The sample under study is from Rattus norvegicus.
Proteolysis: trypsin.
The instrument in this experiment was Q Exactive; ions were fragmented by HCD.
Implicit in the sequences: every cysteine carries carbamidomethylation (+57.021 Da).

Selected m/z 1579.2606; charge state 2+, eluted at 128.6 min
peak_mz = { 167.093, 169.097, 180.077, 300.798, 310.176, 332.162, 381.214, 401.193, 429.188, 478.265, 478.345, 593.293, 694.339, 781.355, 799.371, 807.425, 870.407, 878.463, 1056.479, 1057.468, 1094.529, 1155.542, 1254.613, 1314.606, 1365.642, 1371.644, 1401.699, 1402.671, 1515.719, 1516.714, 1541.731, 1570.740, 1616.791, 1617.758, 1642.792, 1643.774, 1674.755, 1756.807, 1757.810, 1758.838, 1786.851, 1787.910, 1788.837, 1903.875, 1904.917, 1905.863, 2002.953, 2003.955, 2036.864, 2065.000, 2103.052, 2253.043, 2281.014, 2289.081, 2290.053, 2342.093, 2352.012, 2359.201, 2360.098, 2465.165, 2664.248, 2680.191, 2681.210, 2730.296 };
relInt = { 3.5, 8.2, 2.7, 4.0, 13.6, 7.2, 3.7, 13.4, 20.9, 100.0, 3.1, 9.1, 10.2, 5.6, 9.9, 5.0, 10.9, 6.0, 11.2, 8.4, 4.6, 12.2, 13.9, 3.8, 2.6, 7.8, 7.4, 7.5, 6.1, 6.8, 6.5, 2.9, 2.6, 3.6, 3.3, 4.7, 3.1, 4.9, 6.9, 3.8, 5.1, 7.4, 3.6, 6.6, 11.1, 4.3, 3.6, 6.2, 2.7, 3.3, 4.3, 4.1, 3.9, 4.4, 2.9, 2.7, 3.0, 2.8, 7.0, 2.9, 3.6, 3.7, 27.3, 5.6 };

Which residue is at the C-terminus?
The residue is lysine (K).

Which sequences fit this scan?
  SFGHPSSVAGEVVFNTGLGGYSEALTDPAYK	99%

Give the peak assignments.
310.176 (y2); 381.214 (y3); 478.265 (y4); 593.293 (y5); 694.339 (y6); 807.425 (y7); 878.463 (y8); 1094.529 (y10); 1314.606 (y12); 1371.644 (y13); 1541.731 (y15); 1642.792 (y16); 1756.807 (y17); 1903.875 (y18); 2002.953 (y19); 429.188 (b4); 799.371 (b8); 870.407 (b9); 1056.479 (b11); 1155.542 (b12); 1254.613 (b13); 1401.699 (b14); 1515.719 (b15); 1616.791 (b16); 1786.851 (b18); 2342.093 (y23-NH3); 781.355 (b8-H2O); 401.193 (a4); 1570.740 (precursor-NH3++); 169.097 (internal PA); 332.162 (internal PAY); 1516.714 (b15 isotope); 1757.810 (y17 isotope); 2003.955 (y19 isotope)

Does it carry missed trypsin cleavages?
Count: 0.

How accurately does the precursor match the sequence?
With a calculated m/z of 1579.2593, the error comes to +0.8 ppm.

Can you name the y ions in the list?
y2, y3, y4, y5, y6, y7, y8, y10, y12, y13, y15, y16, y17, y18 and y19.